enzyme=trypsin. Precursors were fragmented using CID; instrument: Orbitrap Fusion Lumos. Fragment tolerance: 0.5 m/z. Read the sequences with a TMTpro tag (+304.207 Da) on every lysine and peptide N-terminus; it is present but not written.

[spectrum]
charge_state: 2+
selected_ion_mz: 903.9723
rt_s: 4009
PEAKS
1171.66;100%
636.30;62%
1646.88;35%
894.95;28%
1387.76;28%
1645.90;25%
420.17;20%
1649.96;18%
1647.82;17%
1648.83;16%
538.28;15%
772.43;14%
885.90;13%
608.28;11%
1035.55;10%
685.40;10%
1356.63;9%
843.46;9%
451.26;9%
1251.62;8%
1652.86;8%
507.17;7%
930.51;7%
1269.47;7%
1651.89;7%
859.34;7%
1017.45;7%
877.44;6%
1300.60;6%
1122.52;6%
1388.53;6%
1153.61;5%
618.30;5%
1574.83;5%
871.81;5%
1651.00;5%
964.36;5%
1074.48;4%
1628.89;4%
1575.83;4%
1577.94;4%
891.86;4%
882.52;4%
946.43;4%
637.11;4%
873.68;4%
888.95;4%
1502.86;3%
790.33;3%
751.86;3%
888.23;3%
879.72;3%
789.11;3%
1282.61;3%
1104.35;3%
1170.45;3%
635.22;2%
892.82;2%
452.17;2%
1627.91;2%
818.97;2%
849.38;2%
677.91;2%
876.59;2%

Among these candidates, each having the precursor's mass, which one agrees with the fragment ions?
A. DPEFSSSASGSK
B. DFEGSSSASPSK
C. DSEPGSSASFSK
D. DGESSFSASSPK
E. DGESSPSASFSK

The answer is DSEPGSSASFSK, option C. Tally of matched b and y ions: 6 for A, 7 for B, 21 for C, 5 for D and 14 for E.

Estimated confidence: 99%
Fragment assignments: 451.26: y1; 538.28: y2; 685.40: y3; 772.43: y4; 843.46: y5; 930.51: y6; 1074.48: y8; 1171.66: y9; 1300.60: y10; 1387.76: y11; 420.17: b1; 507.17: b2; 636.30: b3; 790.33: b5; 877.44: b6; 964.36: b7; 1035.55: b8; 1122.52: b9; 1269.47: b10; 1356.63: b11; 1153.61: y9-18; 1282.61: y10-18; 618.30: b3-18; 859.34: b6-18; 946.43: b7-18; 1251.62: b10-18; 608.28: a3; 849.38: a6; 894.95: p-18^2; 452.17: y1 iso1; 637.11: b3 iso1